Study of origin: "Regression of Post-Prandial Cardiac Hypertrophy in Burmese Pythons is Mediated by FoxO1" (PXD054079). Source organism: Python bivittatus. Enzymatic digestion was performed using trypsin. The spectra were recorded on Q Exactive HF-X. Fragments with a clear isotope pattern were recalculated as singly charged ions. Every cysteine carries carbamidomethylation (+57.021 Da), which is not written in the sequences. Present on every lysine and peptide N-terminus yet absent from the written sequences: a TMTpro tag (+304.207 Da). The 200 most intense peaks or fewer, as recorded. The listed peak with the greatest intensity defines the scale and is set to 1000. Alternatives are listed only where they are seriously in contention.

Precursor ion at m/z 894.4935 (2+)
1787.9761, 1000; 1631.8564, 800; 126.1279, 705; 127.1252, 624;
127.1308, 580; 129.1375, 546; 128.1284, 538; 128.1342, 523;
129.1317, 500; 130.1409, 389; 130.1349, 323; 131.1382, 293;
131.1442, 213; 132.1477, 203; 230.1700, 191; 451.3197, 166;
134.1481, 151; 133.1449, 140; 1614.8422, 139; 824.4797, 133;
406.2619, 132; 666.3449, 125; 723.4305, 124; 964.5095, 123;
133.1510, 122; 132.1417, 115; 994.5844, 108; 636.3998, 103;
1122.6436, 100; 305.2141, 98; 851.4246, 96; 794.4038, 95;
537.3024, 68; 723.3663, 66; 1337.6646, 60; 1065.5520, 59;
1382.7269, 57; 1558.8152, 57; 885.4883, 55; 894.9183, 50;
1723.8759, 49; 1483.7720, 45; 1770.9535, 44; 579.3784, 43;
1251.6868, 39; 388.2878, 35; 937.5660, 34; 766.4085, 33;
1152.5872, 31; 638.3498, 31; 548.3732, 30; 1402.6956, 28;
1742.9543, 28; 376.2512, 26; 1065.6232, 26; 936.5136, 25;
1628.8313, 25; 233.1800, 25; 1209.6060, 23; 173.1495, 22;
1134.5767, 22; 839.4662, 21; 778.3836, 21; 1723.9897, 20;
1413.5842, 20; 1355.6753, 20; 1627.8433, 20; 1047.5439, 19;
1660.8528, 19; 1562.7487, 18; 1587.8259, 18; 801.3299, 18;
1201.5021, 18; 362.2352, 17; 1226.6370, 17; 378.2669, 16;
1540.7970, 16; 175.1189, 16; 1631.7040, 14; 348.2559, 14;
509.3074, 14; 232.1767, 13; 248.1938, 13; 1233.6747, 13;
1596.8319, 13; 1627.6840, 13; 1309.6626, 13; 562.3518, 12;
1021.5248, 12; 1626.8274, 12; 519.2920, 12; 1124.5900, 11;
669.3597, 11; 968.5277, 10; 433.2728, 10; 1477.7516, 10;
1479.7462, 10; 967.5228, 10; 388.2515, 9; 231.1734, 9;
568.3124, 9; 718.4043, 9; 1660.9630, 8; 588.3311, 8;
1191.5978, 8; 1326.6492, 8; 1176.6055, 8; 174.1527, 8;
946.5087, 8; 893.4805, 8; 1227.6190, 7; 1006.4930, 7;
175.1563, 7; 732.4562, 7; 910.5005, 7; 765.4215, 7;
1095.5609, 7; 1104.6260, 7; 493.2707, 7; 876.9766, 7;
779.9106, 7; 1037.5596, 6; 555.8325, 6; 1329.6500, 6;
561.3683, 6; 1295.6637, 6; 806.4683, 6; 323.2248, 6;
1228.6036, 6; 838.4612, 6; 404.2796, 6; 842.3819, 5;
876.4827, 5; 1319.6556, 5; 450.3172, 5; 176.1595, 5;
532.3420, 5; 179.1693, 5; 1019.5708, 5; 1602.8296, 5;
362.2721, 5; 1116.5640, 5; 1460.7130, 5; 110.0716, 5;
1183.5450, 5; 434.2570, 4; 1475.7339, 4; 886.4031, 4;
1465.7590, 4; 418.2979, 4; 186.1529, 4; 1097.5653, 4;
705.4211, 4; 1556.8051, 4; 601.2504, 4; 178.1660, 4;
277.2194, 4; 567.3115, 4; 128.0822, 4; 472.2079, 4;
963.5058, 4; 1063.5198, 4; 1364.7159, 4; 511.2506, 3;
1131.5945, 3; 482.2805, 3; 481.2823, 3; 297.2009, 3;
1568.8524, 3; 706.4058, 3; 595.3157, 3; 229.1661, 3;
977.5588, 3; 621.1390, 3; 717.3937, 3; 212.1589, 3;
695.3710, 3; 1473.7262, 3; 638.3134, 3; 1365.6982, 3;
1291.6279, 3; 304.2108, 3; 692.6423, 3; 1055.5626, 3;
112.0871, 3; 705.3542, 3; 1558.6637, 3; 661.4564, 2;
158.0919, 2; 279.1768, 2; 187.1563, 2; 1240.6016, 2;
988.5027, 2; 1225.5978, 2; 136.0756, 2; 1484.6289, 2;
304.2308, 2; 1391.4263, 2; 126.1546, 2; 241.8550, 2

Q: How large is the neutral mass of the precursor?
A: The calculation (m/z − 1.00728) × 2 returns 1786.972 Da.

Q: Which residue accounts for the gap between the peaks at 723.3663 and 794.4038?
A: The match is alanine (A): gap 71.0375, residue mass 71.0371.

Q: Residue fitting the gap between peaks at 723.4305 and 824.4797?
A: Difference 101.0492, in line with threonine (T) (residue mass 101.0477).

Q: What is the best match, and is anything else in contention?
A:
1. TMEGAGLTSGQK - 0.99

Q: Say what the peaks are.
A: 1787.9761 precursor, 126.1279 tag reporter, 127.1252 tag reporter, 127.1308 tag reporter, 129.1375 tag reporter, 128.1284 tag reporter, 128.1342 tag reporter, 129.1317 tag reporter, 130.1409 tag reporter, 130.1349 tag reporter, 131.1382 tag reporter, 131.1442 tag reporter, 132.1477 tag reporter, 451.3197 y1, 134.1481 tag reporter, 133.1449 tag reporter, 824.4797 y5, 406.2619 b1, 666.3449 b3, 723.4305 y4, 964.5095 b7, 133.1510 tag reporter, 132.1417 tag reporter, 994.5844 y7, 636.3998 y3, 1122.6436 y9, 305.2141 tag ion, 851.4246 b6, 794.4038 b5, 537.3024 b2, 723.3663 b4, 1337.6646 b11, 1065.5520 b8, 1382.7269 y11, 885.4883 precursor-H2O(2+), 579.3784 y2, 1251.6868 y10, 937.5660 y6, 766.4085 a5, 1152.5872 b9, 638.3498 a3, 1065.6232 y8, 936.5136 a7, 1209.6060 b10, 1134.5767 b9-H2O, 1047.5439 b8-H2O, 378.2669 a1, 509.3074 a2, 1233.6747 y10-H2O, 562.3518 y2-NH3, 519.2920 b2-H2O, 1124.5900 a9, 1191.5978 b10-H2O, 1104.6260 y9-H2O, 1037.5596 a8, 561.3683 y2-H2O, 806.4683 y5-H2O, 1319.6556 b11-H2O, 705.4211 y4-H2O, 1364.7159 y11-H2O, 706.4058 y4-NH3, 977.5588 y7-NH3, 695.3710 a4, 1365.6982 y11-NH3, 705.3542 b4-H2O

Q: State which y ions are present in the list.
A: y1, y2, y3, y4, y5, y6, y7, y8, y9, y10 and y11.

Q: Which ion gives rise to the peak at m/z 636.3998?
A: The signal at m/z 636.3998 is annotated y3: the last 3 residues (GQK), charge 1+.

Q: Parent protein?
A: Protein-glutamine gamma-glutamyltransferase 2 (TGM2, A0A9F3QUC0), residues 562 to 573.

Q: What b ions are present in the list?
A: b1, b2, b3, b4, b5, b6, b7, b8, b9, b10 and b11.